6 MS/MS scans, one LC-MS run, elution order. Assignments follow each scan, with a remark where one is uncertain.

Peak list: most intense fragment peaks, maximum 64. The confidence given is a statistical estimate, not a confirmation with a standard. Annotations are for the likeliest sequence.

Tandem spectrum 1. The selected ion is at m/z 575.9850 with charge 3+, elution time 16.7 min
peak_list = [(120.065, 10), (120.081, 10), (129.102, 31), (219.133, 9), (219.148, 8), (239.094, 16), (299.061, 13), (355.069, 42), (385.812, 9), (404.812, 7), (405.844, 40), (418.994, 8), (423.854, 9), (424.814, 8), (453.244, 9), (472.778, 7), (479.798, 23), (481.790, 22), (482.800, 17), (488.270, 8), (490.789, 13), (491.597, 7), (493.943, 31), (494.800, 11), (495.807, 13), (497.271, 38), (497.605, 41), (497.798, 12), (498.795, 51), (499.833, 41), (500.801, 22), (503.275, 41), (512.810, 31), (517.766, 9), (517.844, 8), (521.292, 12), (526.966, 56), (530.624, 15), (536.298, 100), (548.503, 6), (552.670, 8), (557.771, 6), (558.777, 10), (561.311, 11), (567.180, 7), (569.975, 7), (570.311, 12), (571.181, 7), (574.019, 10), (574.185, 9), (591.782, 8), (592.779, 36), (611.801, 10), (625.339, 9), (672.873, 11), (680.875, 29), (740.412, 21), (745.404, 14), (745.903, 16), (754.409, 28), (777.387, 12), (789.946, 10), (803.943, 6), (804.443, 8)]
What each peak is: y_1 (120.065); y_2 (219.133); b_4 (561.311); b_6 (777.387); b_7^2 (453.244); b_11^2 (680.875); b_12^2 (754.409); b_13^2 (803.943); b_12-H2O^2 (745.404); precursor-H2O^3 (569.975); precursor-NH3^3 (570.311); Imm-F (120.081); b_12-H2O^2+i (745.903); b_13^2+i (804.443)
Top hit: REFKSEKGRNKFVT
Match probability: 90%
Competing matches: none found
Calculated monoisotopic mass: 1724.9322 Da
Cleavages seen: 6 of 13
Source protein: Complement C3 (C3, P01024)
Position in protein: 94-107
Order taken from the database: R1-K4, S5-E6, G8-K11

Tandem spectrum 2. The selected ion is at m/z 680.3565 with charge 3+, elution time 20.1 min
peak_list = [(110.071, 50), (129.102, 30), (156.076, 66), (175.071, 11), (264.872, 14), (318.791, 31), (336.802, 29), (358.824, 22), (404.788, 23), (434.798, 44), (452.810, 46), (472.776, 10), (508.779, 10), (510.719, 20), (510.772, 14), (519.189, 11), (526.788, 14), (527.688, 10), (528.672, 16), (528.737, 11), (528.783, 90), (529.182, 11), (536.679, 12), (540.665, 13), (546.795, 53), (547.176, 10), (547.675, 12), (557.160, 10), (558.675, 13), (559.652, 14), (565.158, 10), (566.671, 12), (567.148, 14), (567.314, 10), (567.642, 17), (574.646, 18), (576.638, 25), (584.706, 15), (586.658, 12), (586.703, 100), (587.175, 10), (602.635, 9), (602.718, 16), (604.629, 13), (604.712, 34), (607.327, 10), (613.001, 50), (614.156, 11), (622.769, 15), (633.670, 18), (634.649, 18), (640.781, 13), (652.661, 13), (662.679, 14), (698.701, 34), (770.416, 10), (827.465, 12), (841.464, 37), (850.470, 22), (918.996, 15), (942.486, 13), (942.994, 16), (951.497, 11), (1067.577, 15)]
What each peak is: y_1 (156.076); y_6 (770.416); y_15^2 (918.996); y_15^3 (613.001); b_16^2 (942.486); a_2 (175.071); Imm-H (110.071); b_16^2+i (942.994)
Top hit: SDPETRVKIQDAHRLHH
Match probability: 60%
Competing matches: something unlisted (40%)

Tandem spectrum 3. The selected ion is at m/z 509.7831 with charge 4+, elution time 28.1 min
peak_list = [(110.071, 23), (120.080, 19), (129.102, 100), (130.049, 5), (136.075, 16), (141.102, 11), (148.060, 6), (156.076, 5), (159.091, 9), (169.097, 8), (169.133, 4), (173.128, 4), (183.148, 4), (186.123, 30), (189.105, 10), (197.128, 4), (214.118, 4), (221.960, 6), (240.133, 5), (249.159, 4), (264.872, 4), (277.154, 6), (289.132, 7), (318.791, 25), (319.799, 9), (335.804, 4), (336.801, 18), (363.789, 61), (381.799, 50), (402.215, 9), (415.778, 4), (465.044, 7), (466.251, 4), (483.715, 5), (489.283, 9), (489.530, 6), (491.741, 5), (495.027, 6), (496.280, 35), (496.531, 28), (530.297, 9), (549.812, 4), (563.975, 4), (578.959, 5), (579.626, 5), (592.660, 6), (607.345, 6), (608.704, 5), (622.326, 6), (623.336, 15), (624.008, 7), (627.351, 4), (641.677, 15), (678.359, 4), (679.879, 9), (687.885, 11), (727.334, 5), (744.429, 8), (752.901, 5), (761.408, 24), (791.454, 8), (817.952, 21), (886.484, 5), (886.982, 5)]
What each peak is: y_1 (148.060); y_8^2 (466.251); y_9^2 (530.297); y_10^2 (623.336); y_11^2 (679.879); y_12^2 (761.408); y_13^2 (817.952); y_15^3 (607.345); y_16^3 (641.677); b_4 (402.215); b_6 (678.359); b_7 (791.454); y_1-H2O (130.049); y_12-NH3^2 (752.901); a_2 (189.105); int CGK (289.132); Imm-Y (136.075); Imm-W (159.091)
Top hit: LCGKIYIWKGRKANEKE
Match probability: 99%
Competing matches: none found
Calculated monoisotopic mass: 2035.1037 Da
Cleavages seen: 9 of 16
Source protein: Macrophage-capping protein (CAPG, P40121)
Position in protein: 289-305
Order taken from the database: G3-K4, G10-K16

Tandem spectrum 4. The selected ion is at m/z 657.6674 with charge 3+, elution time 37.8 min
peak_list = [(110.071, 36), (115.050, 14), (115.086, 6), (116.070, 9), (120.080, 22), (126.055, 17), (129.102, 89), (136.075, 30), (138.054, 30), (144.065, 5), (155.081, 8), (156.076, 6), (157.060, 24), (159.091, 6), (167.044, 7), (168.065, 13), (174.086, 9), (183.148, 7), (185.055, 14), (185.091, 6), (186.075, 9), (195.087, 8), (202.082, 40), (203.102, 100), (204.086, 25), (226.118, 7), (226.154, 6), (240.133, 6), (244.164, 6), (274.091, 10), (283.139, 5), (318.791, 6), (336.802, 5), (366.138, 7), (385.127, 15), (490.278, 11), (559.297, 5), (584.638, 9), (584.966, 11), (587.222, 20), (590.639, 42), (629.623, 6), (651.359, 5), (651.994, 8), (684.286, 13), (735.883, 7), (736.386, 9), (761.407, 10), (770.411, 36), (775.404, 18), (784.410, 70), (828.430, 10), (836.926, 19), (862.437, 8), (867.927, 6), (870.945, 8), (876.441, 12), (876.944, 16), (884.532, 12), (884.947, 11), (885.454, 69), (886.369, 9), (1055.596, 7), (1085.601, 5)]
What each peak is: y_2 (203.102); y_6 (587.222); y_9 (886.369); y_16^2 (836.926); y_17^2 (885.454); y_17^3 (590.639); b_2 (202.082); b_10 (1085.601); b_17^2 (884.947); y_2-H2O (185.091); y_17-NH3^2 (876.944); b_2-NH3 (185.055); b_17-NH3^2 (876.441); a_2 (174.086); precursor-NH3^3 (651.994); int GCSH (385.127); int PGTFR (559.297); Imm-H (110.071); Imm-F (120.080)
Top hit: SNPGTFRILVGNKGCSHPS
Match probability: 90%
Competing matches: none found
Calculated monoisotopic mass: 1969.9792 Da
Cleavages seen: 5 of 18
Source protein: von Willebrand factor (VWF, P04275)
Position in protein: 900-918
Order taken from the database: S1-N2, G4-V10, G11-K13, G14-H17, P18-S19

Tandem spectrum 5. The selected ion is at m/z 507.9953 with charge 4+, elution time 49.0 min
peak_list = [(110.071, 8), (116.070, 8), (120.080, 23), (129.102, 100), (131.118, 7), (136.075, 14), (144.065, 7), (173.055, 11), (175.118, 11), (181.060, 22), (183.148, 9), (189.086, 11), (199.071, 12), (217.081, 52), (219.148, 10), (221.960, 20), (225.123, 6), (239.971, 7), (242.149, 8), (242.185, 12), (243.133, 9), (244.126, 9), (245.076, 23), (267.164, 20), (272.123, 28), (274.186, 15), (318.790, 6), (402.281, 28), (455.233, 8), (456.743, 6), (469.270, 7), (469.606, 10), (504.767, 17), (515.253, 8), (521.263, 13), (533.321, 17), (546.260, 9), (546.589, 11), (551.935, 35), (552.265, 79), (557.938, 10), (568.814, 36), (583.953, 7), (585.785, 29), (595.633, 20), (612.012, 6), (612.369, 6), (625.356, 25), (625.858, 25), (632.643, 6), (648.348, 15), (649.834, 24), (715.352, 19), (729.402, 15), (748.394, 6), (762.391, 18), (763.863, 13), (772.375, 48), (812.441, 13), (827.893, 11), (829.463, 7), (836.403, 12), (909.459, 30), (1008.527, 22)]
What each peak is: y_7^2 (456.743); y_8^2 (521.263); y_9^2 (585.785); y_10^2 (649.834); y_11^2 (715.352); y_12^2 (772.375); y_12^3 (515.253); y_13^2 (836.403); y_13^3 (557.938); y_14^3 (595.633); b_2 (245.076); y_12-NH3^2 (763.863); y_13-NH3^2 (827.893); a_2 (217.081); Imm-H (110.071)
Top hit: DEIQNMKEEMARHLRE
Match probability: 99%
Competing matches: none found
Calculated monoisotopic mass: 2027.9517 Da
Cleavages seen: 8 of 15
Source protein: Vimentin (VIM, P08670)
Position in protein: 367-382
Order taken from the database: D1-E2, M10-E16
Apparently also in the isolation window: DGVIKVFNDMKVR, charge 3, m/z 507.61; its peaks: b_2 (173.055); y_1 (175.118); b_3 (272.123); y_2 (274.186); y_3 (402.281); y_4 (533.321); b_6 (612.369); y_5 (648.348); y_6 (762.391); y_7 (909.459); y_8 (1008.527)

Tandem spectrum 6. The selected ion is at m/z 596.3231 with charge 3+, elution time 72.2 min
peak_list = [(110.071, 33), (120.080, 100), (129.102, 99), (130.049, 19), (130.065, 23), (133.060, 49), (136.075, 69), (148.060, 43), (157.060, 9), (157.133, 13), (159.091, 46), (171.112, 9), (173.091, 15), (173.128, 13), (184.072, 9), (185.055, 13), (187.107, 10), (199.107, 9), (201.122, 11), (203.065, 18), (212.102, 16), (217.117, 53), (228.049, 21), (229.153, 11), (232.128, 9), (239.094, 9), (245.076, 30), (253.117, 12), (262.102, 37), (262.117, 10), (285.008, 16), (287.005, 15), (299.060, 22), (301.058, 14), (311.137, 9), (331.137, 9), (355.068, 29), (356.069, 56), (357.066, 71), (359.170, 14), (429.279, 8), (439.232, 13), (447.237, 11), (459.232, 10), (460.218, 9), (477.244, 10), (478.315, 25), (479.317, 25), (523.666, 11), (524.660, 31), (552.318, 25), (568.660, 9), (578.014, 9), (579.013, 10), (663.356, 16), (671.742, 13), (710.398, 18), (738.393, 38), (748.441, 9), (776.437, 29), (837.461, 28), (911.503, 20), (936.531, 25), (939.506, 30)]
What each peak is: y_1 (148.060); y_2 (262.102); b_3 (439.232); b_4 (552.318); b_5 (738.393); b_6 (837.461); b_7 (936.531); y_1-H2O (130.049); y_2-NH3 (245.076); a_5 (710.398); int FLW (447.237); int KFNS (477.244); Imm-F (120.080); Imm-Y (136.075); Imm-W (159.091)
Top hit: KYFLWVVKFNSLNE
Match probability: 99%
Competing matches: none found
Calculated monoisotopic mass: 1785.9454 Da
Cleavages seen: 7 of 13
Source protein: Growth factor receptor-bound protein 2 (GRB2, P62993)
Position in protein: 117-130
Order taken from the database: K1-F3, K8-L12

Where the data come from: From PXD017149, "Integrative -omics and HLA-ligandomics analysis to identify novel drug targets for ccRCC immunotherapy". Organism(s): Homo sapiens. No enzymatic digestion preceded the measurement of these peptides. Instrument: LTQ Orbitrap, HCD.